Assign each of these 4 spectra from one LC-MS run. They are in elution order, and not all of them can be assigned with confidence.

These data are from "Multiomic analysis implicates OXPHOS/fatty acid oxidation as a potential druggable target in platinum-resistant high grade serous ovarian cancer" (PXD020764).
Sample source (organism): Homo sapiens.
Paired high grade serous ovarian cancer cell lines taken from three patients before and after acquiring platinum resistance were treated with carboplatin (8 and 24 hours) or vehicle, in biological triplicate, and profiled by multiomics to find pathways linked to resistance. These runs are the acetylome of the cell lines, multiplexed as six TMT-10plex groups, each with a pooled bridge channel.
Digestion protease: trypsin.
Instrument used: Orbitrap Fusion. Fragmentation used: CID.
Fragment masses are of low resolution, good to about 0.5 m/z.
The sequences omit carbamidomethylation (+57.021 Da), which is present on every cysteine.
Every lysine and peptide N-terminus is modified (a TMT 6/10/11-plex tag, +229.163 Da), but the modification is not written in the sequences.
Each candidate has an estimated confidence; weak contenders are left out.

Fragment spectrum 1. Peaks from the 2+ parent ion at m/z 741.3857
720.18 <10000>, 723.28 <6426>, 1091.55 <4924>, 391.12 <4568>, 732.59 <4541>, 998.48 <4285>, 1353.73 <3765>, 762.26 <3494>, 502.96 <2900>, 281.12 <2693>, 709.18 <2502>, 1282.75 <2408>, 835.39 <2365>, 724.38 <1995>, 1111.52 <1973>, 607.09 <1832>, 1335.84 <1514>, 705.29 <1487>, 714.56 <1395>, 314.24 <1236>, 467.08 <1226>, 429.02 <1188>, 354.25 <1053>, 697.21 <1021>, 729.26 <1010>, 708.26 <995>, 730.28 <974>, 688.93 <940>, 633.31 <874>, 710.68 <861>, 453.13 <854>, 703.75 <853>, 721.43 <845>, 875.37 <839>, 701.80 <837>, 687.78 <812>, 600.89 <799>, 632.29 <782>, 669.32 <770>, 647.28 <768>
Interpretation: no confident match

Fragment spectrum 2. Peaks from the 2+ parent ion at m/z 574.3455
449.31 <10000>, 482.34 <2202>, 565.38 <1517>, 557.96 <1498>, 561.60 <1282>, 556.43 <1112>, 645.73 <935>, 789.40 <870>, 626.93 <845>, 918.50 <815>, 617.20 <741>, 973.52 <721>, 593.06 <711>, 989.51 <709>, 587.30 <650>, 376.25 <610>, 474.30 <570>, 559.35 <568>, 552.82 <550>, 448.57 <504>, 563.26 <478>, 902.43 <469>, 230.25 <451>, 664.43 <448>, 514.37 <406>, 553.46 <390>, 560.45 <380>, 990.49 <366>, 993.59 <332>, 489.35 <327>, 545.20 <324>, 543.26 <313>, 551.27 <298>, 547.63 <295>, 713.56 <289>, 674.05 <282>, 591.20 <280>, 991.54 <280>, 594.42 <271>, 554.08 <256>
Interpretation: no peptide assigned

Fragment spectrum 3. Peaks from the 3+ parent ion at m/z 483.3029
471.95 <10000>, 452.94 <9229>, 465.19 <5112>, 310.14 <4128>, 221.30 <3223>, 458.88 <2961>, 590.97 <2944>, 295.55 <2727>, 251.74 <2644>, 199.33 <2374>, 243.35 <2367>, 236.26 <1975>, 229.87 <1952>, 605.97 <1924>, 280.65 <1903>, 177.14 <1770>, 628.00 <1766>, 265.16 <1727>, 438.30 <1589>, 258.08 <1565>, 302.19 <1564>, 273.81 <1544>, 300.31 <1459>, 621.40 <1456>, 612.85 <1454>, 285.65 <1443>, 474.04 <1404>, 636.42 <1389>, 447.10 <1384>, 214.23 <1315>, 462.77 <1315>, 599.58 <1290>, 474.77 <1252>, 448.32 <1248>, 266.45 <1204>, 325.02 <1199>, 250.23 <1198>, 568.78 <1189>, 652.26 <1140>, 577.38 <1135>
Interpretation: none found

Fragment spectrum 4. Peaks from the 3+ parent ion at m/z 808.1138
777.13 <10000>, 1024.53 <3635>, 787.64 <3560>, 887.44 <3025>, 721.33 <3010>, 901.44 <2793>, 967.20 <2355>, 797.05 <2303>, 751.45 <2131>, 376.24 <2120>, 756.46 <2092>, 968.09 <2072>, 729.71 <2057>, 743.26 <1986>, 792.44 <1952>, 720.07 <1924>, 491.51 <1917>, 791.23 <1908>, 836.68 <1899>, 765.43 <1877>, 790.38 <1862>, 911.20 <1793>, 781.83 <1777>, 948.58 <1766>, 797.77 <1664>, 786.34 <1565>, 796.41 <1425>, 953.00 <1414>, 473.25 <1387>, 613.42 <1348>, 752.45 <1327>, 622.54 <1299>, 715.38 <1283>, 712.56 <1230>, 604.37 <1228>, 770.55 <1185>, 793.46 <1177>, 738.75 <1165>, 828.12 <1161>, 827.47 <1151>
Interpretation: none found